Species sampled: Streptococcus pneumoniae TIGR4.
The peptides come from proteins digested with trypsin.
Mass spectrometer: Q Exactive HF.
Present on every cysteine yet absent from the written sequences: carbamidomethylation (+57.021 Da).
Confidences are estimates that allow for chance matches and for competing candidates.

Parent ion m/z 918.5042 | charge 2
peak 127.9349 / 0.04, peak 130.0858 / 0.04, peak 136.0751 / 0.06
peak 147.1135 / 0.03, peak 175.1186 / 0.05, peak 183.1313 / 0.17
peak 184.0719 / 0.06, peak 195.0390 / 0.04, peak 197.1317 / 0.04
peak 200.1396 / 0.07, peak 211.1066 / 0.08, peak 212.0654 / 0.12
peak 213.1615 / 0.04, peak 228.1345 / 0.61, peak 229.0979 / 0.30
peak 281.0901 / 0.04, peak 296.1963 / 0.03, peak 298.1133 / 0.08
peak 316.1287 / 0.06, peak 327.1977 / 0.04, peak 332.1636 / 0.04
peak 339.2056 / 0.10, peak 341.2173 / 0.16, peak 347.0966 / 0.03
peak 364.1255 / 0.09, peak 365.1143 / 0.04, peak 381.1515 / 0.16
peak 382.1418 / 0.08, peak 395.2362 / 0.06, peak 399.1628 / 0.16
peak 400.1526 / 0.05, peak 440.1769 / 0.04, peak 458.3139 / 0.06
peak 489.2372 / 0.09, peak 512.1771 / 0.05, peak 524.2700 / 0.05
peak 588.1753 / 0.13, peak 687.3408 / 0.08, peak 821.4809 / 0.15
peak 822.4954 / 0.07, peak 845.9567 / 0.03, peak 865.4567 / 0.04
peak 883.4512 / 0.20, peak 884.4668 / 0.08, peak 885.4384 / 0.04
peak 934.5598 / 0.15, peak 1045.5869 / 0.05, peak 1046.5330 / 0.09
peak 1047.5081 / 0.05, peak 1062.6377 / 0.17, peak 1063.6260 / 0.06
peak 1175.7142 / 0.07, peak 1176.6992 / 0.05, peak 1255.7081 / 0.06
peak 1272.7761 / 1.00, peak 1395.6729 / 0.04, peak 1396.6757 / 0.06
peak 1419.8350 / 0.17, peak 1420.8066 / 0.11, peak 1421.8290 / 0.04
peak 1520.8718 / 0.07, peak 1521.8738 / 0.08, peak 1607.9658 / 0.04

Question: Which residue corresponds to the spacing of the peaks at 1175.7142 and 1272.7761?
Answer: Subtraction gives 97.0619, which matches the residue mass of proline (P) (97.0528).

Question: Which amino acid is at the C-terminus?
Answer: R, that is, arginine.

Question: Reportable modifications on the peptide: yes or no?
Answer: No modifications to list.

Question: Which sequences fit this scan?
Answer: NNSTFPIQLSYIGLIR
ID confidence: high

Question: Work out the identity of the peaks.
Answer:
136.0751 → imm Y
175.1186 → y1
212.0654 → b2-NH3
298.1133 → b3-H2O
316.1287 → b3
399.1628 → b4-H2O
400.1526 → b4-NH3
458.3139 → y4
821.4809 → y7
934.5598 → y8
1045.5869 → y9-NH3
1062.6377 → y9
1175.7142 → y10
1272.7761 → y11
1419.8350 → y12
1520.8718 → y13
1521.8738 → y13 13C

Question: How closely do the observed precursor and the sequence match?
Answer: From the calculated m/z, 918.5043, an error of -0.2 ppm follows.

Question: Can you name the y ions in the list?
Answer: y1, y4, y7, y8, y9, y10, y11, y12 and y13.

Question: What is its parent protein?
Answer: Capsular polysaccharide biosynthesis protein Cps4G (cps4G, A0A0H2UNE9), residues 173 to 188.